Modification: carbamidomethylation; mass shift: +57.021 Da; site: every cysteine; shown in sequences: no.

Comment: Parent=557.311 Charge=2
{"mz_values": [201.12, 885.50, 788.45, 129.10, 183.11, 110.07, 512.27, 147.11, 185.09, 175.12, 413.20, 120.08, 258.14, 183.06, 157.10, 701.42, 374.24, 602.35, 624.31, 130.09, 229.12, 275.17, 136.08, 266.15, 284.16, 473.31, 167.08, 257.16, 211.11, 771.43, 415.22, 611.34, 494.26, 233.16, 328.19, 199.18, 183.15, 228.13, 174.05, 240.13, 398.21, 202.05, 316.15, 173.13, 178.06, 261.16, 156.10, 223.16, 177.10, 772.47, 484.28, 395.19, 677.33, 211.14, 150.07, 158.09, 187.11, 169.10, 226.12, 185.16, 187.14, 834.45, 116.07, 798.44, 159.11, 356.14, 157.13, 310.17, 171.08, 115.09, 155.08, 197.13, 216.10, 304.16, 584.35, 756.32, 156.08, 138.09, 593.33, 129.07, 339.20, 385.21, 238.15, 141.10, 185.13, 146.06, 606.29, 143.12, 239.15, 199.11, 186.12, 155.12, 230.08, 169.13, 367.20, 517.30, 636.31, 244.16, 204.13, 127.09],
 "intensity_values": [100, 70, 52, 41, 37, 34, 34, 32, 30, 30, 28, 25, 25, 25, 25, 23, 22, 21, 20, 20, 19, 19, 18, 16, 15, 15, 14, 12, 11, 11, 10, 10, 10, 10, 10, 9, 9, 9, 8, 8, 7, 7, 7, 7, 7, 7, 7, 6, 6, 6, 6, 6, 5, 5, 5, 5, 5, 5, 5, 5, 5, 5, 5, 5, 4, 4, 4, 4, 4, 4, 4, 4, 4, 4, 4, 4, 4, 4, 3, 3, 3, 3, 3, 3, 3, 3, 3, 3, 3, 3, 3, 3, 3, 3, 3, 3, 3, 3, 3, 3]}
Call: EVPSVEVVQK [0.99]
Molecular formula: C49H84N12O17
Monoisotopic mass: 1112.6077 Da
Matched intensity: 62%
Backbone bonds with an ion: 8 of 9
Measured neutral mass: 1112.607 Da
Fragment matches:
  201.12 a2+
  885.50 y8+
  788.45 y7+
  129.10 y1-H2O+
  512.27 b5+
  147.11 y1+
  185.09 internal PS
  413.20 b4+
  258.14 y2-NH3+
  157.10 internal PS-CO
  701.42 y6+
  374.24 y3+
  602.35 y5+
  130.09 y1-NH3+
  229.12 b2+
  275.17 y2+
  266.15 internal VPS-H2O
  284.16 internal VPS
  473.31 y4+
  167.08 internal PS-H2O
  257.16 y2-H2O+
  211.11 b2-H2O+
  415.22 internal SVEV
  611.34 internal PSVEVV
  494.26 b5-H2O+
  328.19 internal VEV
  228.13 internal VQ
  316.15 internal SVE
  484.28 y9-NH3++
  395.19 b4-H2O+
  187.11 internal SV
  169.10 internal SV-H2O
  159.11 internal SV-CO
  310.17 internal VEV-H2O
  197.13 internal VP
  584.35 y5-H2O+
  385.21 a4+
  169.13 internal VP-CO

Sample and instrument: Organisms in this study: Spodoptera frugiperda and Trichoplusia ni. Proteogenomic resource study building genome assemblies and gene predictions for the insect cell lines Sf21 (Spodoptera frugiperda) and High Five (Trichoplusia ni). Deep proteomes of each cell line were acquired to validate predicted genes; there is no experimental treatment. Conditions of this sample: strain: Sf21; material: cells; extract: tryptic peptides, high pH reversed-phase prefractionated; method: MaxQuant Andromeda peak list, HCD FTMS. The proteins were cleaved with trypsin. The software merged each recognised isotope cluster into one peak at charge 1.